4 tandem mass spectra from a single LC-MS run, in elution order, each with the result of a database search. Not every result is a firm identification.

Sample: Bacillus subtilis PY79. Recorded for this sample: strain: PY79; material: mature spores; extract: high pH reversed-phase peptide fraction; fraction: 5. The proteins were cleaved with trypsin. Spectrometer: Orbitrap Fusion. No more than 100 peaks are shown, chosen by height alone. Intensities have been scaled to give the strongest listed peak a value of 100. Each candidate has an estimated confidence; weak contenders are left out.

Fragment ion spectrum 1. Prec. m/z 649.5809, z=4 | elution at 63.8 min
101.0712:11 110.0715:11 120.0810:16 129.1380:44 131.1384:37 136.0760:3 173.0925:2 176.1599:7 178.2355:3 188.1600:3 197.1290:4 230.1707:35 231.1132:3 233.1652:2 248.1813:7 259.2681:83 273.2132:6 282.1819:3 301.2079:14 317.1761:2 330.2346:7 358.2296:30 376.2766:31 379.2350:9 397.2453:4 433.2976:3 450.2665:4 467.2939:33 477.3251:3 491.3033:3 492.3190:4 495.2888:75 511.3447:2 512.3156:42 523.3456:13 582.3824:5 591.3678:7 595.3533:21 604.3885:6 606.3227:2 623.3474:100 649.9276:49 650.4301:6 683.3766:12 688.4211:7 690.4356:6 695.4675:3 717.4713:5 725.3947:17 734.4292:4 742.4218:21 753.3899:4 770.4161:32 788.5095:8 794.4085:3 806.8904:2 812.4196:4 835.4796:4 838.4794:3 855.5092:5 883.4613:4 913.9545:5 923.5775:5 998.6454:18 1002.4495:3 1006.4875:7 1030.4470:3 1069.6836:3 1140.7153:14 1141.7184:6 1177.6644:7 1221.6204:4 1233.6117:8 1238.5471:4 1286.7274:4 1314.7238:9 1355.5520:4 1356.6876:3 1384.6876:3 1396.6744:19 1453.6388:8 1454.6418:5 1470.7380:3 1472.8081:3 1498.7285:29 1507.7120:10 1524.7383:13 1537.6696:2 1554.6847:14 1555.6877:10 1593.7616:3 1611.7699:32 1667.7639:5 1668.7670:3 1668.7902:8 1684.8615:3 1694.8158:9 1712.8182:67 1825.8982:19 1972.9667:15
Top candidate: [+229.1629]-QHQFITSQYNITAEC[+57.0215]FK[+229.1629] with a sodium ion in place of a proton (+21.982 Da); the site is not settled
ID confidence: probable, 90%
Annotated peaks: 101.0712 (imm(Q)) | 110.0715 (imm(H)) | 120.0810 (imm(F)) | 129.1380 (reporter) | 131.1384 (reporter) | 136.0760 (imm(Y)) | 173.0925 (internal TA) | 230.1707 (cleaved tag) | 330.2346 (a1) | 358.2296 (b1) | 376.2766 (y1) | 467.2939 (a2) | 495.2888 (b2) | 523.3456 (y2) | 595.3533 (a3) | 606.3227 (b3-17) | 623.3474 (b3) | 683.3766 (y3) | 742.4218 (a4) | 753.3899 (b4-17) | 770.4161 (b4) | 1006.4875 (y6) | 1233.6117 (y8) | 1396.6744 (y9) | 1507.7120 (y10-17) | 1524.7383 (y10) | 1593.7616 (y11-18) | 1611.7699 (y11) | 1694.8158 (y12-18) | 1712.8182 (y12) | 1825.8982 (y13) | 1972.9667 (y14)

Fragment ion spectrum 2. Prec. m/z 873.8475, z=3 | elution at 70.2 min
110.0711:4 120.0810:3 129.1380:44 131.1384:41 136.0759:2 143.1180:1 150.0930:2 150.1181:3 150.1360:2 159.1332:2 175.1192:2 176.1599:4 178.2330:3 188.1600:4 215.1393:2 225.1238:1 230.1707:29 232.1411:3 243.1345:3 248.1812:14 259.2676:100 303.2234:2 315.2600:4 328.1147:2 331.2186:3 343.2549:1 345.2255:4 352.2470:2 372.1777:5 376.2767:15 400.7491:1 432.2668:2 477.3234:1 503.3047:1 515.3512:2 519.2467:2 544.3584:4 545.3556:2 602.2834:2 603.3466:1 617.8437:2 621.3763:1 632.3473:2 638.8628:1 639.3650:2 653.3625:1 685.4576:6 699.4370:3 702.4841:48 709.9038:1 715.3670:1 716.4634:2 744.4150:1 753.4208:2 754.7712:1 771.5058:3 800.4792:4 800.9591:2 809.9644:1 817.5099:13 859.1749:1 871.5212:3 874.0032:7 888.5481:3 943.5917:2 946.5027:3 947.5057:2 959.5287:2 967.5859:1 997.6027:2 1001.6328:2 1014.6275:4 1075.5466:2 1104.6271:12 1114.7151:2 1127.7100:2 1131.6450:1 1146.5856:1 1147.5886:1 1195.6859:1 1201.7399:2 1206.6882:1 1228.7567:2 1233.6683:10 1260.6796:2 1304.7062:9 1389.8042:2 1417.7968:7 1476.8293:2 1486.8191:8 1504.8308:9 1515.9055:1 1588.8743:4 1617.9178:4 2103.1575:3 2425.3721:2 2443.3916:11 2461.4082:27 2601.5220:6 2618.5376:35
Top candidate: [+229.1629]-TTAEK[+229.1629]DEALSLIAN[+0.9840]GLRK[+229.1629] selected as M+1
ID confidence: probable, 90%
Annotated peaks: 129.1380 (reporter) | 131.1384 (reporter) | 230.1707 (cleaved tag) | 303.2234 (a1) | 331.2186 (b1) | 376.2767 (y1) | 400.7491 (y5-17^2) | 432.2668 (b2) | 503.3047 (b3) | 515.3512 (y2-17) | 632.3473 (b4) | 685.4576 (y4-17) | 702.4841 (y4) | 800.4792 (y5-17) | 817.5099 (y5) | 871.5212 (y6-17) | 888.5481 (y6) | 1001.6328 (y7) | 1104.6271 (b6) | 1114.7151 (y8) | 1201.7399 (y9) | 1233.6683 (b7) | 1304.7062 (b8) | 1389.8042 (a9) | 1417.7968 (b9) | 1476.8293 (a10) | 1486.8191 (b10-18) | 1504.8308 (b10) | 1617.9178 (b11) | 2618.5376 (prec)

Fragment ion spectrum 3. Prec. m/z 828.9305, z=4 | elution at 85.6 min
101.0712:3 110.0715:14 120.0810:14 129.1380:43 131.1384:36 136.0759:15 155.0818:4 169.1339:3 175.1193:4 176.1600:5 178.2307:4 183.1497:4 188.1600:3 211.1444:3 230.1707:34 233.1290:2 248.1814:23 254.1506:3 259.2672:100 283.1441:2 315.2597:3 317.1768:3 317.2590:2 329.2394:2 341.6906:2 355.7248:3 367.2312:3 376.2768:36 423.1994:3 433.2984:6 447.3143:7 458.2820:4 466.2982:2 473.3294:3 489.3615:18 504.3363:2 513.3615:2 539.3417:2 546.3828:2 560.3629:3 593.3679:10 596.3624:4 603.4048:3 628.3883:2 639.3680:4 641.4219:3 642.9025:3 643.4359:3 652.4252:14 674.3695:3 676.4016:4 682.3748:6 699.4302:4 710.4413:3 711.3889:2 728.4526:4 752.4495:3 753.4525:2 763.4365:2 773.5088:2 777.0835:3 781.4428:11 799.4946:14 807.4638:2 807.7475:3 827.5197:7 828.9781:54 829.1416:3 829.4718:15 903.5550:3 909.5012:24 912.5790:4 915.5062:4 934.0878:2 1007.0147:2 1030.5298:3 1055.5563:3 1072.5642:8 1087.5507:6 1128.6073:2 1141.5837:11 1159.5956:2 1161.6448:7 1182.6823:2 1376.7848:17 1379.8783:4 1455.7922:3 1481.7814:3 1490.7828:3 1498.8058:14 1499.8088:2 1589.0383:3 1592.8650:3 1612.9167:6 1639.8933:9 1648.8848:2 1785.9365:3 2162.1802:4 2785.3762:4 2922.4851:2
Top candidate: [+229.1629]-HVDTVQYSLGSGSPLAGGDSN[+0.9840]GALFYIK[+229.1629]
ID confidence: probable, 85%
Annotated peaks: 101.0712 (imm(Q)) | 110.0715 (imm(H)) | 120.0810 (imm(F)) | 129.1380 (reporter) | 131.1384 (reporter) | 136.0759 (imm(Y)) | 230.1707 (cleaved tag) | 341.6906 (b4^2) | 367.2312 (b1) | 376.2768 (y1) | 466.2982 (b2) | 489.3615 (y2) | 652.4252 (y3) | 682.3748 (b4) | 753.4525 (a5) | 763.4365 (b5-18) | 781.4428 (b5) | 799.4946 (y4) | 909.5012 (b6) | 912.5790 (y5) | 1072.5642 (b7) | 1141.5837 (b8-18) | 1159.5956 (b8)

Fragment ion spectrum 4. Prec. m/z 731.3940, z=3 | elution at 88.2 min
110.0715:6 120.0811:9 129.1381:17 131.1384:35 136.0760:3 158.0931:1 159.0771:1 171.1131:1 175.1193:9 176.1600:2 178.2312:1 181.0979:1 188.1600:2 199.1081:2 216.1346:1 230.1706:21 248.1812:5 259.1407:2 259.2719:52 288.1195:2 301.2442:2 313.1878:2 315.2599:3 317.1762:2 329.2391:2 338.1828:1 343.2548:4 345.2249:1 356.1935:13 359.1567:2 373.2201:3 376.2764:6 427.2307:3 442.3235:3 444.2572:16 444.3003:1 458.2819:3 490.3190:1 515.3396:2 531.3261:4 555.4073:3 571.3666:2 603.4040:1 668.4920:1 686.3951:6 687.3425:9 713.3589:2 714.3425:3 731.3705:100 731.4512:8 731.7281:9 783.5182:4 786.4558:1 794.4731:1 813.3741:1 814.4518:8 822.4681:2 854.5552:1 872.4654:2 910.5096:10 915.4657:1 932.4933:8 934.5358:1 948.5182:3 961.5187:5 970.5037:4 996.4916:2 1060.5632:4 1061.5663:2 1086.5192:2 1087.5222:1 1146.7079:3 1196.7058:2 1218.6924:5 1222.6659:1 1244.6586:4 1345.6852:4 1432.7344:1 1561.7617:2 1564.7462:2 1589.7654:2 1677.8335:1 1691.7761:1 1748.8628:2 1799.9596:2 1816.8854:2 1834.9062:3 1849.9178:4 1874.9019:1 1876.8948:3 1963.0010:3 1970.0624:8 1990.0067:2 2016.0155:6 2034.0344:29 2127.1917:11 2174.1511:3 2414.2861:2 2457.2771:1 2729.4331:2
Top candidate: [+229.1629]-LTALGFQFDSEEINK[+229.1629] with a sodium ion in place of a proton (+21.982 Da) (unlocalised)
ID confidence: uncertain, 40%
Annotated peaks: 120.0811 (imm(F)) | 129.1381 (reporter) | 131.1384 (reporter) | 230.1706 (cleaved tag) | 315.2599 (a1) | 343.2548 (b1) | 376.2764 (y1) | 444.3003 (b2) | 490.3190 (y2) | 515.3396 (b3) | 603.4040 (y3) | 948.5182 (y6) | 1244.6586 (b9) | 1564.7462 (y11) | 1589.7654 (b12) | 1677.8335 (y12) | 1748.8628 (y13) | 1816.8854 (b14) | 1849.9178 (y14)